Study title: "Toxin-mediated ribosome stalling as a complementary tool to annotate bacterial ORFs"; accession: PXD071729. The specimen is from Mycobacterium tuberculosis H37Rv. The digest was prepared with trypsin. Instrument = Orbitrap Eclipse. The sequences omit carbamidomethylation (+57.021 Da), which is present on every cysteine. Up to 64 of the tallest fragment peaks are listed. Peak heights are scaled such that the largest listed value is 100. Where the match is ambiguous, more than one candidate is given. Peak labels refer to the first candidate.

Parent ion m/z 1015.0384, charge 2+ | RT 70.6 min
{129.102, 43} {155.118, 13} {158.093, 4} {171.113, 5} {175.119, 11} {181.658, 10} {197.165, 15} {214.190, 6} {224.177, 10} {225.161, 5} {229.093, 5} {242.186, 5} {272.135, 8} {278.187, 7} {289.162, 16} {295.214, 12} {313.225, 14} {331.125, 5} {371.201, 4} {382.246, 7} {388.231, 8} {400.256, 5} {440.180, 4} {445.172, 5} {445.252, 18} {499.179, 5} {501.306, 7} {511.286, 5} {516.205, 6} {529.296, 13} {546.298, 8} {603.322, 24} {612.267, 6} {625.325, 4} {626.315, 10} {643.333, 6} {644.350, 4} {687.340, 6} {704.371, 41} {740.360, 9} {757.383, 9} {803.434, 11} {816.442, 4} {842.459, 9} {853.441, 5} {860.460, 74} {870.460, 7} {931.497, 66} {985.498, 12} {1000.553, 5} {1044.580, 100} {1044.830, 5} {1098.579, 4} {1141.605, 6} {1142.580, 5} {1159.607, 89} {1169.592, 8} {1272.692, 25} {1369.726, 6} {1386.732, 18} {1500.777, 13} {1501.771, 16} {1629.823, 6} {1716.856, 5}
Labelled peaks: 175.119 = y1 +R | 289.162 = y3 +GG | 388.231 = y4 +V | 445.252 = y5 +G | 546.298 = y6 +T | 603.322 = y7 +G | 704.371 = y8 +T | 803.434 = y9 +V | 860.460 = y10 +G | 931.497 = y11 +A | 1044.580 = y12 +L | 1159.607 = y13 +D | 1272.692 = y14 +I | 1386.732 = y15 +N | 1500.777 = y16 +N | 1629.823 = y17 +E | 1716.856 = y18 +S | 242.186 = b2 +KL | 313.225 = b3 +A | 400.256 = b4 +S | 529.296 = b5 +E | 757.383 = b7 +NN | 985.498 = b9 +ID | 1098.579 = b10 +L | 158.093 = y1-NH3 | 272.135 = y3-NH3 | 371.201 = y4-NH3 | 687.340 = y8-NH3 | 1141.605 = y13-H2O | 1142.580 = y13-NH3 | 224.177 = b2-H2O | 225.161 = b2-NH3 | 295.214 = b3-H2O | 382.246 = b4-H2O | 511.286 = b5-H2O | 625.325 = b6-H2O | 626.315 = b6-NH3 | 740.360 = b7-NH3 | 853.441 = b8-NH3 | 214.190 = a2 | 501.306 = a5 | 229.093 = int(NN) | 331.125 = int(SEN) | 445.172 = int(SENN) | 1501.771 = y16+i
Rank 1: KLASENNIDLAGVTGTGVGGR
Estimated confidence: 0.99
Theoretical neutral mass: 2028.0600 Da
Cleavages seen: 18 of 20
Source protein: Dihydrolipoyllysine-residue acetyltransferase component of pyruvate dehydrogenase complex (dlaT, P9WIS7)
Location: 250-270
Taxon: Mycobacterium tuberculosis
Measured neutral mass: 2028.062 Da
Stretches of unproven order: K1-L2